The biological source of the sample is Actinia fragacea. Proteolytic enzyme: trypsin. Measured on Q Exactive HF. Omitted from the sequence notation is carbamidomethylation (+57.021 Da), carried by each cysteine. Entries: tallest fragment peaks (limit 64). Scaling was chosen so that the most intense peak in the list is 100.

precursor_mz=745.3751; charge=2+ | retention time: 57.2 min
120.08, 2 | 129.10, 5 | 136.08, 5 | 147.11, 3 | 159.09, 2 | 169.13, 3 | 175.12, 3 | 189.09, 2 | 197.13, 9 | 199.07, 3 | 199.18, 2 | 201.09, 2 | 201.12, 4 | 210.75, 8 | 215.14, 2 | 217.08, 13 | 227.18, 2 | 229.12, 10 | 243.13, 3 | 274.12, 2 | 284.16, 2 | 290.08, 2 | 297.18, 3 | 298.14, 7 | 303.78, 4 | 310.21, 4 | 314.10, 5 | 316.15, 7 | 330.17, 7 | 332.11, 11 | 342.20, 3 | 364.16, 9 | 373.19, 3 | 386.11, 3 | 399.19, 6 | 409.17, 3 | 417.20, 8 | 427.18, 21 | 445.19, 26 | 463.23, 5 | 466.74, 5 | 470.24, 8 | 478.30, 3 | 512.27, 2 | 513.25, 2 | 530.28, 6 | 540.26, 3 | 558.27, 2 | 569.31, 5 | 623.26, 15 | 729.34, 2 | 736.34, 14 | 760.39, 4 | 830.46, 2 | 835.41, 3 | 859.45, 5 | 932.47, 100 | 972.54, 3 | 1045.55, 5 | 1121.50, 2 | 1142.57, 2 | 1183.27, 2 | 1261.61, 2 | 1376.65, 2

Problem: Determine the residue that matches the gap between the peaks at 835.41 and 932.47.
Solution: The difference is 97.06, which corresponds to proline (P), residue mass 97.05.

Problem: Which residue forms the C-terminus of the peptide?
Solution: Lysine (K).

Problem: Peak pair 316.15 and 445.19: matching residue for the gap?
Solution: Peak-to-peak difference 129.04; matches glutamate (E), residue mass 129.04.

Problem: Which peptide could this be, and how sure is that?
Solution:
#1 LDSEIPVICVCGK - 99%

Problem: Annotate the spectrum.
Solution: [(147.11, "y1"), (364.16, "y3"), (463.23, "y4"), (623.26, "y5"), (736.34, "y6"), (835.41, "y7"), (932.47, "y8"), (466.74, "y8++"), (1045.55, "y9"), (1376.65, "y12"), (229.12, "b2"), (316.15, "b3"), (445.19, "b4"), (558.27, "b5"), (129.10, "y1-H2O"), (298.14, "b3-H2O"), (427.18, "b4-H2O"), (540.26, "b5-H2O"), (201.12, "a2"), (417.20, "a4"), (530.28, "a5"), (169.13, "internal PV-CO"), (189.09, "internal SE-CO"), (197.13, "internal PV"), (199.07, "internal SE-H2O"), (215.14, "internal EI-CO"), (217.08, "internal SE"), (243.13, "internal EI"), (274.12, "internal IC"), (310.21, "internal IPV"), (314.10, "internal DSE-H2O"), (330.17, "internal SEI"), (332.11, "internal DSE"), (373.19, "internal VIC"), (470.24, "internal PVIC"), (569.31, "internal PVICV"), (729.34, "internal PVICVC")]

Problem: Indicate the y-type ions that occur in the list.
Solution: y1, y3, y4, y5, y6, y7, y8, y9 and y12.

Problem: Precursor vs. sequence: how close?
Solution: The mass error is +2.7 ppm, as the calculated m/z is 745.3731.

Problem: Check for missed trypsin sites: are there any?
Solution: No, none.

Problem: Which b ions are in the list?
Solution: b2, b3, b4 and b5.